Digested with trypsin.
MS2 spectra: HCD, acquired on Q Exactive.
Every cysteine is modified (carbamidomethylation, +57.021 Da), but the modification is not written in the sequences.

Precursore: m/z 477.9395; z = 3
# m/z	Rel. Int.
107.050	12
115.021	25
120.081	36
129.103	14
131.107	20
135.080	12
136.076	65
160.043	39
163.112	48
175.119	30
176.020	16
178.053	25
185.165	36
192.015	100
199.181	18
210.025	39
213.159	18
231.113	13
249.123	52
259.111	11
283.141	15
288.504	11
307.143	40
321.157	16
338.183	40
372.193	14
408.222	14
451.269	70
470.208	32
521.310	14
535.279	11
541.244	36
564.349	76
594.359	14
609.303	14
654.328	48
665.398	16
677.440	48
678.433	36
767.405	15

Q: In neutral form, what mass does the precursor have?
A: First m/z − 1.00728, then × 3: 1430.797 Da.

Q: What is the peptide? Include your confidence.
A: VILGPNAILAYCK
Match confidence: 0.99

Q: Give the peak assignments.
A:
307.143 → y_2
470.208 → y_3
541.244 → y_4
654.328 → y_5
767.405 → y_6
213.159 → b_2
594.359 → b_6
665.398 → b_7
129.103 → y_1-H2O
185.165 → a_2
283.141 → internal PNA
136.076 → imm. Y

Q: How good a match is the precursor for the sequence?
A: Referenced to the computed m/z of 477.9391, the error is +0.8 ppm.

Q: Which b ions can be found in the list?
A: b2, b6 and b7.

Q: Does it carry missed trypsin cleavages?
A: None were missed.

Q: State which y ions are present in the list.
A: y2, y3, y4, y5 and y6.